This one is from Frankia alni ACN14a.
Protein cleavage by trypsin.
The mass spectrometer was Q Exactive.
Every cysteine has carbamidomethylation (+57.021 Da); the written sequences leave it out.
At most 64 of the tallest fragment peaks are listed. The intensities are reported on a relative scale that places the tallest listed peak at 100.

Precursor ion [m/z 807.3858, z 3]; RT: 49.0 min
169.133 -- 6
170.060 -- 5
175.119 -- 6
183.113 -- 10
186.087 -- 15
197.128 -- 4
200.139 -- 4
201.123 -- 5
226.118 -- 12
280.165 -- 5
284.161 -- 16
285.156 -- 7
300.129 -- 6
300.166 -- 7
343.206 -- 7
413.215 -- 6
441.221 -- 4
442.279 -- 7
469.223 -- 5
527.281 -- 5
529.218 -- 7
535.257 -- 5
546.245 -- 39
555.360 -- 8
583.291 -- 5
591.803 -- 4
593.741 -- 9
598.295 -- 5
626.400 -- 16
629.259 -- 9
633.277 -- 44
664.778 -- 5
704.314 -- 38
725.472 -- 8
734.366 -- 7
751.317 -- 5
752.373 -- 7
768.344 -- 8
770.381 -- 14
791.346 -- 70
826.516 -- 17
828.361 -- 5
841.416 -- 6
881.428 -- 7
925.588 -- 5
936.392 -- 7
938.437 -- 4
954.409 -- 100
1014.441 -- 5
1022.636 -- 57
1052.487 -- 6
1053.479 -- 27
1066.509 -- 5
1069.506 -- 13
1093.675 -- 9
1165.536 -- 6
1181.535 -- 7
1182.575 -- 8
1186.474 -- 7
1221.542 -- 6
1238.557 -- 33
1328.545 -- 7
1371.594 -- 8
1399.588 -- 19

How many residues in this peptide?
22 amino acid residues.

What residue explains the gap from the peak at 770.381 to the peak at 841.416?
The two peaks differ by 71.035; this matches alanine (A), residue mass 71.037.

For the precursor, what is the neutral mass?
The expression (m/z − 1.00728) × 3 evaluates to 2419.136 Da.

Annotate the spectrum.
175.119 y1
546.245 y4
633.277 y5
704.314 y6
791.346 y7
954.409 y8
1053.479 y9
1181.535 y10
1238.557 y11
201.123 b2
527.281 b5
770.381 b7
841.416 b8
1069.506 b10
529.218 y4-NH3
936.392 y8-H2O
1221.542 y11-NH3
183.113 b2-H2O
284.161 b3-H2O
752.373 b7-H2O
938.437 b9-NH3
1052.487 b10-NH3
186.087 int. QG
226.118 int. PQ
285.156 int. NIG
300.129 int. ANN
413.215 int. ANNI

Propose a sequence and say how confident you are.
VTTPQGWANNIGQVYSASPNCR
Certainty: high
Looks chimeric with: WRPDDSAGEGDAAAPVTVALVPAR, 3+, precursor 807.75. Ions: y3 343.206, y4 442.279, y5 555.360, y6 626.400, y7 725.472, y8 826.516, b7 828.361, y9 925.588, y10 1022.636, y11 1093.675, b11 1186.474, b13 1328.545, b14 1399.588